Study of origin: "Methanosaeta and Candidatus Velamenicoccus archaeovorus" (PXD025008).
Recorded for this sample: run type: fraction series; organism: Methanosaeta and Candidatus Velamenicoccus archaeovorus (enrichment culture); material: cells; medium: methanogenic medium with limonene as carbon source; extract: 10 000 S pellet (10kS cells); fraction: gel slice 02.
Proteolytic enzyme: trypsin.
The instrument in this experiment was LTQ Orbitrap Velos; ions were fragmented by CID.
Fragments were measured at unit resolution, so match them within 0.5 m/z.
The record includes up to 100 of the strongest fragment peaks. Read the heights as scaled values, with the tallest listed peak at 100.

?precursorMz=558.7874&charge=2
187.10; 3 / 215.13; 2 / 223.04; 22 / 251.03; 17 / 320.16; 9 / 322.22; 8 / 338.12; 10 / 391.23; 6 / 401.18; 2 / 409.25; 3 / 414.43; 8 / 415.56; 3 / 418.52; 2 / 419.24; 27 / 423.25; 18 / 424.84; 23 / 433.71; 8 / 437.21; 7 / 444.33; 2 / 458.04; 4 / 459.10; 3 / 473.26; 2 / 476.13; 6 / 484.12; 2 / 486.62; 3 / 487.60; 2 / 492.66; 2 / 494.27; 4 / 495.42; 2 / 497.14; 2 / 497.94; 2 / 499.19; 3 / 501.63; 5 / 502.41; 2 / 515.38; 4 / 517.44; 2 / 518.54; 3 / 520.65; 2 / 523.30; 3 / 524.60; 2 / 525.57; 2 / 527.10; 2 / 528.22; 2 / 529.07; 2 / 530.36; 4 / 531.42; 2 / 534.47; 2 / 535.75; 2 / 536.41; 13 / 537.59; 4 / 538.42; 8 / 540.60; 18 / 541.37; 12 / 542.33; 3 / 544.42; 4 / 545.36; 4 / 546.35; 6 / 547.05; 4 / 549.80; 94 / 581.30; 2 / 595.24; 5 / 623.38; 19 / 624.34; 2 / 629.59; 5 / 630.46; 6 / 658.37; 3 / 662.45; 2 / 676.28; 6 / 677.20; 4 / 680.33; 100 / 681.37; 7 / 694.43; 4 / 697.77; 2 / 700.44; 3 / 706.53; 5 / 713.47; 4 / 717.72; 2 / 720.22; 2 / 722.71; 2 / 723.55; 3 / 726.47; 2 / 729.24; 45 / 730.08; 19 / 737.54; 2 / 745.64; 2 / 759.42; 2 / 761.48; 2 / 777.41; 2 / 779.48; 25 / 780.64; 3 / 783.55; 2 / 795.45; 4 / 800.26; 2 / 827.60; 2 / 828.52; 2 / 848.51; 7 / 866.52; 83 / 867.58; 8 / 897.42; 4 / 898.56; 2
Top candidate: SYSVGSITFR, 0.99
Elemental formula: C50H77N13O16
Theoretical neutral mass: 1115.5611 Da
Mass error: -0.8 ppm
Bonds covered: 7 of 9
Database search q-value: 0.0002
Peaks accounted for:
322.22 → y2
423.25 → y3
536.41 → y4
623.38 → y5
680.33 → y6
779.48 → y7
866.52 → y8
433.71 → y8 2+
251.03 → b2
338.12 → b3
437.21 → b4
494.27 → b5
581.30 → b6
694.43 → b7
795.45 → b8
761.48 → y7-H2O
848.51 → y8-H2O
424.84 → y8-H2O 2+
320.16 → b3-H2O
419.24 → b4-H2O
777.41 → b8-H2O
223.04 → a2
409.25 → a4
549.80 → p-H2O 2+
495.42 → b5 13C
537.59 → y4 13C
624.34 → y5 13C
681.37 → y6 13C
780.64 → y7 13C
867.58 → y8 13C